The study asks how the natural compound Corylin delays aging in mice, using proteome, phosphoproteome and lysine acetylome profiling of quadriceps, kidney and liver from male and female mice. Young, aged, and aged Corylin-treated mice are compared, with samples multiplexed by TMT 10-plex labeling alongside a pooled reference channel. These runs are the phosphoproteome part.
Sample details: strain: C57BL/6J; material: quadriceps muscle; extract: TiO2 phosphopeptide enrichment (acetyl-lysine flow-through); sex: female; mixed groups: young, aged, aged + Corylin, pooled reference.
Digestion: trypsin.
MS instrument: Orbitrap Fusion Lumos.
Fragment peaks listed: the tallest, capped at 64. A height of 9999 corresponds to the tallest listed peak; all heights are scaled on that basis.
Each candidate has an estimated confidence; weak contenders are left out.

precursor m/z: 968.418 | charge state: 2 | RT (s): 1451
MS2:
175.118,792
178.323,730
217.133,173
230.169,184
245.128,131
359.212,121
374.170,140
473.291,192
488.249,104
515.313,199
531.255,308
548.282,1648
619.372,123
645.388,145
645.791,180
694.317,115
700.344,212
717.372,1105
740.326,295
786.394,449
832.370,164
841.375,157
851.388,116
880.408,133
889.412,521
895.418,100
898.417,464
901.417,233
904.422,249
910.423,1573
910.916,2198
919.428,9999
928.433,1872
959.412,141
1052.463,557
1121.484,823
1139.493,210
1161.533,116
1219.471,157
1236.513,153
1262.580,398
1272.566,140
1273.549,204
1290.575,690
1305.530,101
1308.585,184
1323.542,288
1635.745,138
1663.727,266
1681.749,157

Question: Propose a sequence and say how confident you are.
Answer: (tmt)-ERSDS(ph)GGSSSEPFER (95%)

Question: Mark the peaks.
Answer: 175.118 = y1; 217.133 = int PF-CO; 230.169 = intact tag; 245.128 = int PF; 359.212 = b1; 374.170 = int EPF; 515.313 = b2; 531.255 = y4-NH3; 548.282 = y4; 645.791 = b11-H3PO4++; 694.317 = b12-H3PO4++; 700.344 = b4-NH3; 717.372 = b4; 740.326 = y14-H3PO4++; 786.394 = b5-H3PO4; 832.370 = b14-H3PO4++; 851.388 = y7; 919.428 = prec-H3PO4++; 959.412 = prec-H2O++; 1052.463 = y10; 1121.484 = y11-H3PO4; 1161.533 = b10-H3PO4; 1219.471 = y11; 1236.513 = y12-H3PO4; 1290.575 = b11-H3PO4; 1323.542 = y13-H3PO4; 1663.727 = b14-H3PO4

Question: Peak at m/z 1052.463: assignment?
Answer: That's y10 at m/z 1052.463, in other words the last 10 residues (GGSSSEPFER), charge 1+.

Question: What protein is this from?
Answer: Protein PRRC2A (Prrc2a, Q7TSC1), residues 757 to 771.